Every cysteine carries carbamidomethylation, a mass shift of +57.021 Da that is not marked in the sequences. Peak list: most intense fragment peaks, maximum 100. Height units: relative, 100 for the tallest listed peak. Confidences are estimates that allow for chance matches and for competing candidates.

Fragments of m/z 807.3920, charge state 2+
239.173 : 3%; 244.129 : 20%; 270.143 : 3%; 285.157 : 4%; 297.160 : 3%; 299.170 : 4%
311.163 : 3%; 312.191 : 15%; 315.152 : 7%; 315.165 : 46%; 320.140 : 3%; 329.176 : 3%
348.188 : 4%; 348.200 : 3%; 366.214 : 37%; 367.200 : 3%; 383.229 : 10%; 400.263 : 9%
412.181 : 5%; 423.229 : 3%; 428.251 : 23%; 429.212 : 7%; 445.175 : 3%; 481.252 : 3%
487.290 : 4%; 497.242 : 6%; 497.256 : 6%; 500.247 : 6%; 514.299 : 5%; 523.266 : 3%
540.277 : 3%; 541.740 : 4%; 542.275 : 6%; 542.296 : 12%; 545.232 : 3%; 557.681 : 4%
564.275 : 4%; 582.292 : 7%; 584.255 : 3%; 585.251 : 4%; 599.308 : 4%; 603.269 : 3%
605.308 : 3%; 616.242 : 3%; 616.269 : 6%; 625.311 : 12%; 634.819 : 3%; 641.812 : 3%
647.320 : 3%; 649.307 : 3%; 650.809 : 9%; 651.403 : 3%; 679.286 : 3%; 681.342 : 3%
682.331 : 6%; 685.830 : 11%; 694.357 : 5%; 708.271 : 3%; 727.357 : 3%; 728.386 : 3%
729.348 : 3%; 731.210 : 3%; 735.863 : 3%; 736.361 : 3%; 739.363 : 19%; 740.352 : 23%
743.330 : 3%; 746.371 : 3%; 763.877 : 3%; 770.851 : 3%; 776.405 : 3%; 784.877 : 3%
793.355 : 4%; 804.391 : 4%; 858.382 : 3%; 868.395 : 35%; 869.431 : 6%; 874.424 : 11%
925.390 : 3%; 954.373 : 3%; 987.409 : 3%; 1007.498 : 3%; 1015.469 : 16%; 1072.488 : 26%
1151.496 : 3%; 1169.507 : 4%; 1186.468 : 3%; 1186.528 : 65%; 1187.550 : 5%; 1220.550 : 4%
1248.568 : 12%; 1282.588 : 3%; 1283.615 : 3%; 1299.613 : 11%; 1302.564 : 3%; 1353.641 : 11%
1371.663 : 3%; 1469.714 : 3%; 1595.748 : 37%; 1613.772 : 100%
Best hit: no reliable match

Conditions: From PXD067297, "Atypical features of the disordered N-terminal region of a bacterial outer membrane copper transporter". The sample was obtained from Caulobacter vibrioides NA1000. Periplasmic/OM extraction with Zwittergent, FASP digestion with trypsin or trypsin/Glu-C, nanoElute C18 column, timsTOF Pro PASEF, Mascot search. The sample: strain: NA1000; medium: PYE. The digestion used trypsin. For these measurements the instrument was timsTOF Pro.